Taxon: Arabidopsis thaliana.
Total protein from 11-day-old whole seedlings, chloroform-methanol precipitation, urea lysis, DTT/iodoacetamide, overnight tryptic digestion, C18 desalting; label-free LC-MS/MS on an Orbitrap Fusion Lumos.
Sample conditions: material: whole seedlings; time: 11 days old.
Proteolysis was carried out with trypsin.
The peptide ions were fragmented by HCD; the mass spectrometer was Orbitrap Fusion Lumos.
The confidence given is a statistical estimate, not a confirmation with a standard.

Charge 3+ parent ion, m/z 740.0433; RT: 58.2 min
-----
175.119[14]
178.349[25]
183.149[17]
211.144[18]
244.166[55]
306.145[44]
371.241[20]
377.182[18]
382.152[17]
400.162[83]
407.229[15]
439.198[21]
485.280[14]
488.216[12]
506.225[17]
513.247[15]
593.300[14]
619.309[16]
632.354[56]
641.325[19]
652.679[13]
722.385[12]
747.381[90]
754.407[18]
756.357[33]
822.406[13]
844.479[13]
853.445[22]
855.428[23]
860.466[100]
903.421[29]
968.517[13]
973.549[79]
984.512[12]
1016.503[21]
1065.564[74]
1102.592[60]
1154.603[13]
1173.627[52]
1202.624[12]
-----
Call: DFHIGWFIHPLVYGEYPK (confident, 99%)
Chemical formula: C111H148N24O25 | Mass error: +1.5 ppm | Explained intensity: 36% | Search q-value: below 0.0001 | Precursor neutral mass: 2217.108 Da | Order not fixed by the main ion series: D1-F2, G5-W6, V12-Y13, G14-E15, P17-K18
Peak identities: 400.162 [b3], 1065.564 [y9], 244.166 [y2], 756.357 [b6], 903.421 [b7], 855.428 [y7], 853.445 [y14^2+], 1016.503 [b8], 382.152 [b3-18], 407.229 [y3], 513.247 [b4], 593.300 [y5], 652.679 [y16^3+], 968.517 [y8], 1202.624 [y10]